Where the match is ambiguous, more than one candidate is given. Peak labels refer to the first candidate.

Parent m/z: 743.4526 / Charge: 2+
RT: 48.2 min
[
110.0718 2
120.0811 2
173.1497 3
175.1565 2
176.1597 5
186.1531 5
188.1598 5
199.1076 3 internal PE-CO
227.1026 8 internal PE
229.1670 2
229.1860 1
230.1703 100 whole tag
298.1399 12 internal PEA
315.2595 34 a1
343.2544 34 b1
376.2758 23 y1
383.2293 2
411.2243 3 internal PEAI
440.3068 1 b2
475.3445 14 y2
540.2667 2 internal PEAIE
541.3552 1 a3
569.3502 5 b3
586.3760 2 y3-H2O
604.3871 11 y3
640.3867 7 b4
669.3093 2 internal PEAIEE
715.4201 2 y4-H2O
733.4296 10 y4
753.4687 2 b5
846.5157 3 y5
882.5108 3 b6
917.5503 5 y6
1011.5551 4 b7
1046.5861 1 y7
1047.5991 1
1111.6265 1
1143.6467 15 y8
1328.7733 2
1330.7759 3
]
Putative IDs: {"[+229.1629]-LPEAIEEVK[+229.1629]": "firm"}
Formula: C62[13C]8H118N12[15N]2O20
Monoisotopic mass: 1484.8856 Da
Backbone bonds with an ion: 8 of 8
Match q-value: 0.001
Organism: Mus musculus
Measured neutral mass: 1484.891 Da
Order not shown by the fragments: none

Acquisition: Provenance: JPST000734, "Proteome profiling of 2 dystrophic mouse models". Taxonomy: Mus musculus. Sample conditions: strain: C57BL/6 background; material: tibialis anterior muscle; health: mixed: healthy and Duchenne muscular dystrophy models; time: 80 weeks of age; multiplexed genotypes: wild type, mdx, mdx52 (3 mice each); fraction: IEF fraction 36. enzyme=trypsin. Instrument: Q Exactive; fragmentation: HCD.